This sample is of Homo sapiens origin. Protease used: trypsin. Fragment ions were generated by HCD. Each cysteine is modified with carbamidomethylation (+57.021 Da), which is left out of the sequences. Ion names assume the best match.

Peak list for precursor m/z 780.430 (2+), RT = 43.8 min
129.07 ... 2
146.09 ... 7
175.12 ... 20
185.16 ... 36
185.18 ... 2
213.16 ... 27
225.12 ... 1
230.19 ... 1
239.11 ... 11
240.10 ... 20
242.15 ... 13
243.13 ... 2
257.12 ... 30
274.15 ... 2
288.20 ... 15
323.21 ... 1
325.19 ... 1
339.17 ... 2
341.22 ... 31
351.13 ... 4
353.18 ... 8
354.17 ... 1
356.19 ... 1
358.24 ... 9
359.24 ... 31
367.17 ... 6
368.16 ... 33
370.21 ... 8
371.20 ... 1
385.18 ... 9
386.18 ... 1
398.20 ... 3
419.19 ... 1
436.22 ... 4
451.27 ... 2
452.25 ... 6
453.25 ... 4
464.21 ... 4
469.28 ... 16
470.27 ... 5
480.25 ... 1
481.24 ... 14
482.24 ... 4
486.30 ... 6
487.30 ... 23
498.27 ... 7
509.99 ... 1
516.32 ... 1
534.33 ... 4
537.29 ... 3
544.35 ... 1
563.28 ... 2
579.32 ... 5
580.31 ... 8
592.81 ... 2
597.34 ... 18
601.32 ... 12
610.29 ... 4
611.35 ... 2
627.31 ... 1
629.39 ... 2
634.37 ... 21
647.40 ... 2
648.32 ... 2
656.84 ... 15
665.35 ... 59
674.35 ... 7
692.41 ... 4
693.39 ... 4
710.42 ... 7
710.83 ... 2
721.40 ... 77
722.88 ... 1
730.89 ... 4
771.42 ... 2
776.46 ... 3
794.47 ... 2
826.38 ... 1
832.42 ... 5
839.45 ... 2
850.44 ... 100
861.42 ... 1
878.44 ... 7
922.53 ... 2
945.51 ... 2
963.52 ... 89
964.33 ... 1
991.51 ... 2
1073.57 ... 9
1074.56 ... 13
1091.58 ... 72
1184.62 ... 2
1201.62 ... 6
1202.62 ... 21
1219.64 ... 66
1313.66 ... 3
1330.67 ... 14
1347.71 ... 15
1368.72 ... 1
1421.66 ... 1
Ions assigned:
y(1)	175.12
a(2)	185.16
b(2)	213.16
int. LE-18	225.12
int. LQ	242.15
int. LE	243.13
int. QQ	257.12
y(2)	288.20
b(3)-18	323.21
b(3)	341.22
y(3)	359.24
int. LQQ	370.21
int. QQQ	385.18
b(4)-18	451.27
b(4)-17	452.25
b(4)	469.28
y(4)-17	470.27
y(4)	487.30
int. LQQQ	498.27
y(9)-18^2+	537.29
b(5)-18	579.32
b(5)-17	580.31
b(5)	597.34
y(10)-18^2+	601.32
y(5)	634.37
y(11)-18^2+	665.35
y(11)^2+	674.35
b(6)-18	692.41
b(6)-17	693.39
b(6)	710.42
y(6)	721.40
y(12)^2+	730.89
p-18^2+	771.42
y(7)-18	832.42
b(7)	839.45
y(7)	850.44
y(8)-18	945.51
y(8)	963.52
b(9)	1073.57
y(9)-17	1074.56
y(9)	1091.58
b(10)	1201.62
y(10)-17	1202.62
y(10)	1219.64
y(11)-17	1330.67
y(11)	1347.71
b(12)-17	1368.72
Proposed sequence: VLQQQLESFQALR
Probability correct: 99%
Modified residues: none
Elemental formula: C69H114N20O21
Explained intensity: 81%
Bond coverage: 12 of 12
Protein's organism: Homo sapiens
Residues the ladder does not order: none